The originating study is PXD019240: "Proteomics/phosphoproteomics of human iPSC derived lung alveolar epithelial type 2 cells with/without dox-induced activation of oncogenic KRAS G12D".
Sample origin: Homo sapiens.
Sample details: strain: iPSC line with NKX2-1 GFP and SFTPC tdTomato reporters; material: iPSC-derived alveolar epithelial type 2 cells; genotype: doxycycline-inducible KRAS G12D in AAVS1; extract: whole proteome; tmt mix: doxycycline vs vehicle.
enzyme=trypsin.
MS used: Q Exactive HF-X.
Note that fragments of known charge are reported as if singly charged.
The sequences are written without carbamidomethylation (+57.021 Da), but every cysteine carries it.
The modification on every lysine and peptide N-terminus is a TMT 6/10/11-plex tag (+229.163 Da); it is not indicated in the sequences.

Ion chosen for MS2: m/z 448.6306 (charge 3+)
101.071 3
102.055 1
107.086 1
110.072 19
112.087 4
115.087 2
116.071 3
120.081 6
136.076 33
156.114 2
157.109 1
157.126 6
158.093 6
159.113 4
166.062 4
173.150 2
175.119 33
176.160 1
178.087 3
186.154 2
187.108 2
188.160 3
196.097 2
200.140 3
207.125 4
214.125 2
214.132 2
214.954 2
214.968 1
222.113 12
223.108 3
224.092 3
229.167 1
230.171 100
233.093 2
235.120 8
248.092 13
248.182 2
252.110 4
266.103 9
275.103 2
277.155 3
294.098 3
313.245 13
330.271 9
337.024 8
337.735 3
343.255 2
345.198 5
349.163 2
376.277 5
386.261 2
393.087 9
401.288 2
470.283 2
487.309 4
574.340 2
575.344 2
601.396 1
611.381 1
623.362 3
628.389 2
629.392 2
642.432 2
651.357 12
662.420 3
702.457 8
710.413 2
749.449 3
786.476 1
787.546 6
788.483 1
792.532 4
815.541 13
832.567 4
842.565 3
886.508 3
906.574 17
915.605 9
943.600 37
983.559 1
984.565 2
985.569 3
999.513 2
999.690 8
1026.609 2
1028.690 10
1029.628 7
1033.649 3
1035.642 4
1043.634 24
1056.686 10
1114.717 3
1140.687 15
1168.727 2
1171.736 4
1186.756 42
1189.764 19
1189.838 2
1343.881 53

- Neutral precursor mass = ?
  Mass (neutral) 1342.870 Da, computed as (m/z − 1.00728) × 3.

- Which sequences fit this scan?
  DKIQLLR
Certainty: fairly confident

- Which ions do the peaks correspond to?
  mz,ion
175.119,y1
401.288,y3
642.432,y5
999.690,y6
345.198,b1
702.457,b2
815.541,b3
943.600,b4
1056.686,b5
157.109,y1-H2O
158.093,y1-NH3
787.546,a3
915.605,a4
1028.690,a5
1343.881,parent
101.071,immonium Q
112.087,immonium R-NH3
230.171,tag ion

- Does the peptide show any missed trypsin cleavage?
  1; cleavage was missed after K2.

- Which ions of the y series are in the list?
  y1, y3, y5 and y6.

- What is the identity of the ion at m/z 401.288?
  The peak at m/z 401.288 is y3: the last 3 residues (LLR), charge 1+.

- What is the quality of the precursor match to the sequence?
  The deviation from the calculated m/z of 448.6307 is -0.2 ppm.